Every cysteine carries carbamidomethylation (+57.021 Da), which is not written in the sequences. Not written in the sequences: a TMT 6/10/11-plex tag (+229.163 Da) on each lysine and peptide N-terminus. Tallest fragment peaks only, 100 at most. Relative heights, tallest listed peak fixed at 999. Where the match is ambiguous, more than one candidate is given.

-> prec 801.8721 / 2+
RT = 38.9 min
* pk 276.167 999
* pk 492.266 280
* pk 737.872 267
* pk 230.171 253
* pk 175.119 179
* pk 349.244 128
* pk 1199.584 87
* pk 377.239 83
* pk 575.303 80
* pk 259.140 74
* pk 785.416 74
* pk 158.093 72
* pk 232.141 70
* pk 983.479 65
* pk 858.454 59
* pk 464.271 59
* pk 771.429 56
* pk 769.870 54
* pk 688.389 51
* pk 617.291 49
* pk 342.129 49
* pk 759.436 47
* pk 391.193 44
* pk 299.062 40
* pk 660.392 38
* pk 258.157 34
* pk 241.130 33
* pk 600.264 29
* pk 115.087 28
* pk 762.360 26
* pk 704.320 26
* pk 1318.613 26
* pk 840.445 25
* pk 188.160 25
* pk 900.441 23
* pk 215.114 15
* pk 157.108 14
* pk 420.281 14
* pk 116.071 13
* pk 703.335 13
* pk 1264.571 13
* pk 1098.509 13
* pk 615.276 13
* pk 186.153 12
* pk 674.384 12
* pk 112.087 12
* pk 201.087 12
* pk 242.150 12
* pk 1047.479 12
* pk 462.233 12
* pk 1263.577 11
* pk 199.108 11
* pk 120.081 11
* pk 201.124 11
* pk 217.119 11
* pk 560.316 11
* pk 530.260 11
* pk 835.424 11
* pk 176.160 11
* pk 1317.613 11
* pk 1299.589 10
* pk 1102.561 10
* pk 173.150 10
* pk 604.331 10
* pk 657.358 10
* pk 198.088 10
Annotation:
m/z 175.12: y1
m/z 276.17: y2
m/z 391.19: y3
m/z 617.29: y5
m/z 704.32: y6
m/z 377.24: b1
m/z 492.27: b2
m/z 157.11: y1-18
m/z 158.09: y1-17
m/z 258.16: y2-18
m/z 259.14: y2-17
m/z 600.26: y5-17
m/z 900.44: y8-64
m/z 1047.48: y9-64
m/z 575.30: b3-64
m/z 688.39: b4-64
m/z 835.42: b5-64
m/z 1263.58: b9-64
m/z 349.24: a1
m/z 464.27: a2
m/z 769.87: prec-64^2
m/z 342.13: int PED
m/z 112.09: immonium R-17
m/z 120.08: immonium F
m/z 230.17: tag ion
m/z 1264.57: b9-64 isotope
Top candidate: FDM(ox)LM(ox)SPEDTR (confident)
Modified residues: oxidation on M3 and oxidation on M5
Theoretical neutral mass: 1601.7268 Da
Bonds covered: 7 of 10
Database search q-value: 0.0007
Protein: Leucine-rich repeat-containing protein 20 (Lrrc20, Q8CI70)
Residues: 170-180
Order taken from the database: M3-M5, P7-E8

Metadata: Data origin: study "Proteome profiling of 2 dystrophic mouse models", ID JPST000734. The sample originates from Mus musculus. The peptides come from proteins digested with trypsin. Acquired on Q Exactive with HCD.